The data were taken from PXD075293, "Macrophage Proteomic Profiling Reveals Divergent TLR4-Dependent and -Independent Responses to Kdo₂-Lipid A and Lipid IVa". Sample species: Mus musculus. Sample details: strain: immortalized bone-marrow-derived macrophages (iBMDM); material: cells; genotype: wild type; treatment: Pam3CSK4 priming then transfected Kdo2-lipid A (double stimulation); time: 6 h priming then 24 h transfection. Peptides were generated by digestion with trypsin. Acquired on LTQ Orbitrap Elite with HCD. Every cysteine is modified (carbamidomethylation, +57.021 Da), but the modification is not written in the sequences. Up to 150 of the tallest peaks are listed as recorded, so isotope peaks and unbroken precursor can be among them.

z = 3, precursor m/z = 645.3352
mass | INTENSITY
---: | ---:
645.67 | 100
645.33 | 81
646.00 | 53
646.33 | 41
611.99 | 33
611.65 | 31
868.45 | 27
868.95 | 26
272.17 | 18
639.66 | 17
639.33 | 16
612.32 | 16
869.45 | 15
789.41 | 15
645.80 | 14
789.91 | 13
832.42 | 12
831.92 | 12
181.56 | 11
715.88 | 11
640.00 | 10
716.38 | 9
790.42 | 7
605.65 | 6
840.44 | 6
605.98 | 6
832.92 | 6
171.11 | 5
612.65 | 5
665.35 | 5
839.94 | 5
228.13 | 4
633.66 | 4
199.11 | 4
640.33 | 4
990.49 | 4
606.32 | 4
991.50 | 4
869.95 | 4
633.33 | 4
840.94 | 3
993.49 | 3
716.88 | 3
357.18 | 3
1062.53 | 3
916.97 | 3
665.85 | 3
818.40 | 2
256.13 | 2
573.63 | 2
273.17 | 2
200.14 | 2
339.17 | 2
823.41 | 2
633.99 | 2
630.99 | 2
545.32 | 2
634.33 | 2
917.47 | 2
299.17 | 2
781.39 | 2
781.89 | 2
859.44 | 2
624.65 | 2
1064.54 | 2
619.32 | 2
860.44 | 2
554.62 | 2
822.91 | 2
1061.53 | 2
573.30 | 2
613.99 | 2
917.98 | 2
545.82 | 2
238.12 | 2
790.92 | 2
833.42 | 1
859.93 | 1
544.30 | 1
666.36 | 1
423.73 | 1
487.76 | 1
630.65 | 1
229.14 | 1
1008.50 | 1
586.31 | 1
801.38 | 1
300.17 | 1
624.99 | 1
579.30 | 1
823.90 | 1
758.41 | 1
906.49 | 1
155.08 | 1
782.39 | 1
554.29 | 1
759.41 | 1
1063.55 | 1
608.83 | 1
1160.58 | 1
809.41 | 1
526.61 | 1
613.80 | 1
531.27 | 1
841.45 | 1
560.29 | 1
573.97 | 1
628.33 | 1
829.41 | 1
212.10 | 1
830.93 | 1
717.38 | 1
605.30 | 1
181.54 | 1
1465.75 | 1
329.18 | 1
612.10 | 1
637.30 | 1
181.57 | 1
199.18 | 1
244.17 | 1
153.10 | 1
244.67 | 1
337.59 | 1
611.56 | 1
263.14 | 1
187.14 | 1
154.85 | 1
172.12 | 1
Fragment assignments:
  272.17 y2+
  423.73 y7++
  487.76 y8++
  544.30 y9++
  665.35 y11++
  715.88 y12++
  789.41 y13++
  839.94 y14++
  560.29 y14+++
  868.45 y15++
  579.30 y15+++
  916.97 y16++
  611.65 y16+++
  199.11 b2+
  256.13 b3+
  357.18 b4+
  831.92 b15++
  830.93 y14-H2O++
  859.44 y15-H2O++
  859.93 y15-NH3++
  238.12 b3-H2O+
  339.17 b4-H2O+
  822.91 b15-H2O++
  171.11 a2+
  228.13 a3+
  639.33 prec-H2O+++
  645.33 prec+++
  155.08 internal-PG
  172.12 a2+ M+1
  229.14 a3+ M+1
  273.17 y2+ M+1
  611.99 y16+++ M+1
  612.32 y16+++ M+2
  612.65 y16+++ M+3
  639.66 prec-H2O+++ M+1
  640.00 prec-H2O+++ M+2
  640.33 prec-H2O+++ M+3
  645.67 prec+++ M+1
  646.00 prec+++ M+2
  646.33 prec+++ M+3
  665.85 y11++ M+1
  666.36 y11++ M+2
  716.38 y12++ M+1
  716.88 y12++ M+2
  717.38 y12++ M+3
  789.91 y13++ M+1
  790.42 y13++ M+2
  790.92 y13++ M+3
  823.41 b15-H2O++ M+1
  832.42 b15++ M+1
  832.92 b15++ M+2
  833.42 b15++ M+3
  840.44 y14++ M+1
  840.94 y14++ M+2
  868.95 y15++ M+1
  869.45 y15++ M+2
  869.95 y15++ M+3
  917.47 y16++ M+1
  917.98 y16++ M+2
Interpretation: TPGTFTNQIQAAFREPR
Match confidence: 0.99
Runners-up: nothing close
Modifications: none; Formula: C85H132N26O26; Error: +1.6 ppm; Bond coverage: 10 of 16; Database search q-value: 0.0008; Protein: Small ribosomal subunit protein uS2 (Rpsa, P14206); Protein positions: 104-120; Organism: Mus musculus; Termini: one end was not made by the enzyme